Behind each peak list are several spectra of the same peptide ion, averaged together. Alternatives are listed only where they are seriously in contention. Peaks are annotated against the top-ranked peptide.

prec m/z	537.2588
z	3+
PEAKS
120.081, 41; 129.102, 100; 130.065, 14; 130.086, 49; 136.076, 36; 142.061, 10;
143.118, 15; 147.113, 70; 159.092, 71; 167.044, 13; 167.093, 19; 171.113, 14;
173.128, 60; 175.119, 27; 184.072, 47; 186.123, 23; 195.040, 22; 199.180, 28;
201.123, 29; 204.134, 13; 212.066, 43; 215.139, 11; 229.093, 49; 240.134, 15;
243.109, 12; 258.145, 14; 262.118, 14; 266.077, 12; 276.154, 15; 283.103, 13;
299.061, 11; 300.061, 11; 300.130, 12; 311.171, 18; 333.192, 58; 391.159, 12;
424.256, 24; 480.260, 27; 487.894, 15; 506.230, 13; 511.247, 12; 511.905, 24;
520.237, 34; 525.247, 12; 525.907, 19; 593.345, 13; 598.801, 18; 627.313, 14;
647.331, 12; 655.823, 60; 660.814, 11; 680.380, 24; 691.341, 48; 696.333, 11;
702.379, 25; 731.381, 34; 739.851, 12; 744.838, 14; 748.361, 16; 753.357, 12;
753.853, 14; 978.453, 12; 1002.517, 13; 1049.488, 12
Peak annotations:
- y1, 147.113
- y2, 333.192
- y3, 480.260
- y4, 593.345
- y5, 680.380
- y8, 1002.517
- y9 2+, 598.801
- y10 2+, 627.313
- y11 2+, 655.823
- y12 2+, 691.341
- y13 2+, 748.361
- b2, 229.093
- b3, 300.130
- y1-H2O, 129.102
- y1-NH3, 130.086
- y13-NH3 2+, 739.851
- b2-NH3, 212.066
- b3-NH3, 283.103
- int SL-CO, 173.128
- int SL, 201.123
- int NAG, 243.109
- imm(F), 120.081
- imm(W), 159.092
ID: NNAGGH(+57.02)ANHSLFWK [high, 90%]; alternatively NNAGGHANH(+57.02)SLFWK [very low, 5%]
The fragments leave the site open.
Modifications: carbamidomethylation on H6; Backbone bonds with an ion: 11 of 13; From protein: Superoxide dismutase [Mn] (sodA, P00448); Order not shown by the fragments: A7-H9

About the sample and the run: Organism: Escherichia coli. Fragmentation type: HCD.